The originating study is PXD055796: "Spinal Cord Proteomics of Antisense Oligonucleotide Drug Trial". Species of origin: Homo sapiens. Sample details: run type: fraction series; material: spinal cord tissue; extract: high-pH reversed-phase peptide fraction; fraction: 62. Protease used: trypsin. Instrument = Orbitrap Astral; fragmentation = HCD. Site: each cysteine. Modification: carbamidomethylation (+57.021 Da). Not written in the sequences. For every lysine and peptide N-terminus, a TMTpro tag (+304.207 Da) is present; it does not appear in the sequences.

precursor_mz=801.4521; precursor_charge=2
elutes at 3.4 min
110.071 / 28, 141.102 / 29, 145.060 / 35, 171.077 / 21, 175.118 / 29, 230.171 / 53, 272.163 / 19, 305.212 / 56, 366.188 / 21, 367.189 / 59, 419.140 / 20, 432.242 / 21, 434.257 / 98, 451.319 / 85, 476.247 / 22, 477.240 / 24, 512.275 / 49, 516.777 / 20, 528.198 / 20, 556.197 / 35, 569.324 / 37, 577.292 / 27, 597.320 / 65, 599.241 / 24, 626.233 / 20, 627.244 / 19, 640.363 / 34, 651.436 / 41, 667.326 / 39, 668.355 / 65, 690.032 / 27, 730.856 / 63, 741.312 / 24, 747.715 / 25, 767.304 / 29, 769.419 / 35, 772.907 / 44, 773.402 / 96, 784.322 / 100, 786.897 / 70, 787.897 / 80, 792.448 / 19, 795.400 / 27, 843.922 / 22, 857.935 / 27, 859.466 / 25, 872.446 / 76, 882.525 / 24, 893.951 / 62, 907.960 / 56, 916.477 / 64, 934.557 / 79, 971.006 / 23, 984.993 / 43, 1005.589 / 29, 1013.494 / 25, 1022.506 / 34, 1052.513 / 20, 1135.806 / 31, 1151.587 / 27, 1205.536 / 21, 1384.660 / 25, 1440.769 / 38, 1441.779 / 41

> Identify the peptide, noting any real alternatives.
EYAPGETVK
Estimated probability: 99%

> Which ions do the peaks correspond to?
305.212 is whole tag, 434.257 is b1, 451.319 is y1, 569.324 is a2, 597.320 is b2, 640.363 is a3, 651.436 is y3, 668.355 is b3, 792.448 is prec-H2O++, 934.557 is y6, 1005.589 is y7, 1052.513 is b7, 1151.587 is b8

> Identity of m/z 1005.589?
You are looking at y7 at m/z 1005.589, which corresponds to the last 7 residues (APGETVK), charge 1+.

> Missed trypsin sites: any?
No site was missed.

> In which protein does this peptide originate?
von Willebrand factor (VWF, P04275), residues 835 to 843.